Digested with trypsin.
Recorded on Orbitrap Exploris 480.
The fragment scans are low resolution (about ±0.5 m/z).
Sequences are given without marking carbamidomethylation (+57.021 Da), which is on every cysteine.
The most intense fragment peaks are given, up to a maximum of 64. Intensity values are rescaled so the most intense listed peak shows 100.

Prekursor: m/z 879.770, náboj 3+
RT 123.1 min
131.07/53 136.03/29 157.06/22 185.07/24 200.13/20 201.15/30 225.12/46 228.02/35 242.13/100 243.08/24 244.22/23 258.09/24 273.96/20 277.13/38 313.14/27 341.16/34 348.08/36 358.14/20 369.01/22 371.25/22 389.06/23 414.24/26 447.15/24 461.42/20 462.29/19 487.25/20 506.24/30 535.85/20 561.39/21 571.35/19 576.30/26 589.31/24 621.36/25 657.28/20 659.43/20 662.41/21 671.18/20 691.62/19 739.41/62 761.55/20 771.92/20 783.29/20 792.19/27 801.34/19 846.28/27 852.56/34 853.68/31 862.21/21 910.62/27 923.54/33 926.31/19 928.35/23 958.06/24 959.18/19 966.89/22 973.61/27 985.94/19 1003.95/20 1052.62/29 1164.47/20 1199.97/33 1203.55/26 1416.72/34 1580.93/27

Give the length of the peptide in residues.
22 residues long.

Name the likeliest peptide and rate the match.
IQVFEALQEYGCFEAIYDKVSK (confident)

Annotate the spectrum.
imm Y	136.03
b2-NH3	225.12
b2	242.13
a3	313.14
b3	341.16
y4	461.42
y5	576.30
a5	589.31
y6	739.41
b7	801.34
y7	852.56
y8	923.54
y9	1052.62
b10-H2O	1203.55
y12	1416.72

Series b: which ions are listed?
b2, b3 and b7.

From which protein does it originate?
2-oxoglutarate-dependent dioxygenase DAO (23DOX, A0A6F8PJG0), residues 32 to 53; the same sequence is also encoded elsewhere (other genes: 1).

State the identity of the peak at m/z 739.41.
The peak at m/z 739.41 comes from y6, that is, the last 6 residues (YDKVSK), charge 1+.